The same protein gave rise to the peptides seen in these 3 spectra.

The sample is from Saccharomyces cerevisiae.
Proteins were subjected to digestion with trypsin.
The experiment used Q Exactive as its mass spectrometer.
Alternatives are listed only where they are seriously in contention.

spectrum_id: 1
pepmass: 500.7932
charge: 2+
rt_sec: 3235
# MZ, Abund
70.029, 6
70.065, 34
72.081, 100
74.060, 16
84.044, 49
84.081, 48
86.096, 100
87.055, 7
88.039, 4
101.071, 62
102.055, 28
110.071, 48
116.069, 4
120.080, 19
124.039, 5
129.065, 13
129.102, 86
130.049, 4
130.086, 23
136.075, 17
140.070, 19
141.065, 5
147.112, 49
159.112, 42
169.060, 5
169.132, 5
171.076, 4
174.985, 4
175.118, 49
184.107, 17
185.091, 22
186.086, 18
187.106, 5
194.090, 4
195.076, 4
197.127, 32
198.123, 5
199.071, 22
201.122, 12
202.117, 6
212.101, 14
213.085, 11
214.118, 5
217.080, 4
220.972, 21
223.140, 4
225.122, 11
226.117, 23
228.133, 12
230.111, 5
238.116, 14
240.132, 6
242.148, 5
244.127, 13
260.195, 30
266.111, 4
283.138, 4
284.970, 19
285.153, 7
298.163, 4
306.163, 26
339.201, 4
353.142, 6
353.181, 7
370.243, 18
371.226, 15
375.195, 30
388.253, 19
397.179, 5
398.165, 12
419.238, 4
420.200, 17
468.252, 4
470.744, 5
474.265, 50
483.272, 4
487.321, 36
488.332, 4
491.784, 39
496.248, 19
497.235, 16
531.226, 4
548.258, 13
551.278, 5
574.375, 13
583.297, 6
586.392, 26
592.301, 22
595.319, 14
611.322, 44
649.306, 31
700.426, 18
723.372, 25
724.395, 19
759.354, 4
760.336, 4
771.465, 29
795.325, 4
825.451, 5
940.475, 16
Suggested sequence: QTANVVQLK
Estimated confidence: 0.99
Fragment annotation: 147.112 is y1; 260.195 is y2; 388.253 is y3; 487.321 is y4; 586.392 is y5; 700.426 is y6; 771.465 is y7; 230.111 is b2; 129.102 is y1-H2O; 130.086 is y1-NH3; 370.243 is y3-H2O; 371.226 is y3-NH3; 212.101 is b2-H2O; 213.085 is b2-NH3; 283.138 is b3-H2O; 397.179 is b4-H2O; 398.165 is b4-NH3; 496.248 is b5-H2O; 497.235 is b5-NH3; 595.319 is b6-H2O; 723.372 is b7-H2O; 101.071 is a1; 202.117 is a2; 491.784 is precursor-H2O^2+; 285.153 is internal-ANV; 72.081 is imm(V); 74.060 is imm(T); 84.044 is imm(Q-NH3); 84.081 is imm(K-NH3); 86.096 is imm(L/I); 87.055 is imm(N)

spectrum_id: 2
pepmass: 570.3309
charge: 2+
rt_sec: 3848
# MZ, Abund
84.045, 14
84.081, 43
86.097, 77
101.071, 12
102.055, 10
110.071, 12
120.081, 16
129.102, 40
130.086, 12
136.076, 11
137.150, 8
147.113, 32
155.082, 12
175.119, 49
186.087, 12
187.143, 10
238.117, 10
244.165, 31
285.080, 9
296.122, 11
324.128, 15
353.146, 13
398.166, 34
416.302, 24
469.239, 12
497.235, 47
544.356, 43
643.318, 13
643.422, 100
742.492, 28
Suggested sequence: [-17.0265]-QTANVVQLKR
Estimated confidence: 0.99
Fragment annotation: 175.119 is y1; 416.302 is y3; 544.356 is y4; 643.422 is y5; 742.492 is y6; 398.166 is b4; 497.235 is b5; 84.045 is a1; 469.239 is a5; 186.087 is internal-AN; 84.081 is imm(K-NH3); 86.097 is imm(L/I); 101.071 is imm(Q)

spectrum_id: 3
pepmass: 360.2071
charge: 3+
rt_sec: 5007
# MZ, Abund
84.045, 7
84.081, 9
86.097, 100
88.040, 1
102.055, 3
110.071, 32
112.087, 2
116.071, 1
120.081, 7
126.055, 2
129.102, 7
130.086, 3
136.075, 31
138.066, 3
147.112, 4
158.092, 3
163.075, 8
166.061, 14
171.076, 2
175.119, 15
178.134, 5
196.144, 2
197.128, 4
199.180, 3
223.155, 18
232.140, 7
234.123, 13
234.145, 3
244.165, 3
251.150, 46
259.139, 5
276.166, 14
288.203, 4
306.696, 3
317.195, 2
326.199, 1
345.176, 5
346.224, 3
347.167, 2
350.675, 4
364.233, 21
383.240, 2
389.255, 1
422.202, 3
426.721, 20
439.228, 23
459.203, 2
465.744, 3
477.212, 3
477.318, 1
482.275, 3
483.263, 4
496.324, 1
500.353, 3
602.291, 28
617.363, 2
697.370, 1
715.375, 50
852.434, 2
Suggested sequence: LLHLYYTR
Estimated confidence: 0.99
Fragment annotation: 175.119 is y1; 276.166 is y2; 439.228 is y3; 602.291 is y4; 715.375 is y5; 852.434 is y6; 426.721 is y6^2+; 483.263 is y7^2+; 364.233 is b3; 477.318 is b4; 158.092 is y1-NH3; 259.139 is y2-NH3; 422.202 is y3-NH3; 697.370 is y5-H2O; 346.224 is b3-H2O; 199.180 is a2; 223.155 is internal-LH-CO; 251.150 is internal-LH; 86.097 is imm(L/I); 110.071 is imm(H); 112.087 is imm(R-NH3); 136.075 is imm(Y)

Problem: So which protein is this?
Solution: CDP-diacylglycerol--inositol 3-phosphatidyltransferase (PIS1, P06197).

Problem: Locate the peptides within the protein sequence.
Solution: LLHLYYTR (139-146), QTANVVQLK (191-199), QTANVVQLKR (191-200).

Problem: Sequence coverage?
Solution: 8%, that is 18 of 220 residues.